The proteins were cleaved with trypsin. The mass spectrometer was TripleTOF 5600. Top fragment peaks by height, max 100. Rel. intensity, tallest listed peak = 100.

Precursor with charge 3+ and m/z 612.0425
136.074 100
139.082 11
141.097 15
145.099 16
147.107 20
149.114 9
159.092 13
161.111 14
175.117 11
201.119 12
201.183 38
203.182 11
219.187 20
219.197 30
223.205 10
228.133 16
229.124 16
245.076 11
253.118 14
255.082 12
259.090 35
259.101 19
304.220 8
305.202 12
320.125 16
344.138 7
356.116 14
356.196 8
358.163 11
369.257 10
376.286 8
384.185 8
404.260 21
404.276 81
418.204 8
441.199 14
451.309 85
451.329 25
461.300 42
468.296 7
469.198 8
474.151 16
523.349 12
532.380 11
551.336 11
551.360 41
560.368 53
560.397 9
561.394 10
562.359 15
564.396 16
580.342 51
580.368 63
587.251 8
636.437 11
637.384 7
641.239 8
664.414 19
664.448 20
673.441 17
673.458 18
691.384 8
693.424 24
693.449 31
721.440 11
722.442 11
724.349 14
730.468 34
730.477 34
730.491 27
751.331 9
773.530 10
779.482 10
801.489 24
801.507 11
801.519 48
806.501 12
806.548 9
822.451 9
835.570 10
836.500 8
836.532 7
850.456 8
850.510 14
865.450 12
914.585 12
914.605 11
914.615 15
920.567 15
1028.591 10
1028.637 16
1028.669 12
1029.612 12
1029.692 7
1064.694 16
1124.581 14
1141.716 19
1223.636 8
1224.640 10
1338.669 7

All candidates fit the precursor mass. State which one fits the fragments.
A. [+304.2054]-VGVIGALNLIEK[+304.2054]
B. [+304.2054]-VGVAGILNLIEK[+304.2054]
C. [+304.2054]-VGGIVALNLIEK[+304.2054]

A, sequence [+304.2054]-VGVIGALNLIEK[+304.2054].

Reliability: very strong
Fragment assignments:
356.196 internal-GALN
376.286 a1
404.276 b1
451.309 y1
461.300 b2
532.380 a3
560.368 b3
562.359 y2-H2O
580.368 y2
673.458 b4
693.449 y3
730.477 b5
801.519 b6
806.548 y4
914.605 b7
920.567 y5
1028.637 b8
1141.716 b9